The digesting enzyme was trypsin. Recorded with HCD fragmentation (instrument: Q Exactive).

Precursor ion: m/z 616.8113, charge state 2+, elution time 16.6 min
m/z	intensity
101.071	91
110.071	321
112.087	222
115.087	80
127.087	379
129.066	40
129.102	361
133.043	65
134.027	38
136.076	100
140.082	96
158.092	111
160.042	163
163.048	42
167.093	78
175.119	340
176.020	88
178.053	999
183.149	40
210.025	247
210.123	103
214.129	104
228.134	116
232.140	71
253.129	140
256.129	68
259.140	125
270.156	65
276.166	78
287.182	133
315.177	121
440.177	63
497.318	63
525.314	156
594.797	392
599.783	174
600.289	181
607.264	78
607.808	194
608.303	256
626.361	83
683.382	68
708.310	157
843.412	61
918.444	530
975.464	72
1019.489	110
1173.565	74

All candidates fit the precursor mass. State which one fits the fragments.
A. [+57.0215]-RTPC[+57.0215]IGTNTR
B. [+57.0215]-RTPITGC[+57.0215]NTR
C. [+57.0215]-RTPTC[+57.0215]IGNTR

Option: B; peptide: [+57.0215]-RTPITGC[+57.0215]NTR.

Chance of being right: 90%
Assigned peaks:
ion	m/z
imm. R-NH3	112.087
imm. C(cam)	133.043
y1-NH3+	158.092
y1+	175.119
b1+	214.129
y2-NH3+	259.140
y2+	276.166
a2+	287.182
b2+	315.177
a4+	497.318
b4+	525.314
y5+	607.264
precursor-H2O++	607.808
precursor-NH3++	608.303
b5+	626.361
b6+	683.382
y6+	708.310
b7+	843.412
y8+	918.444
y9+	1019.489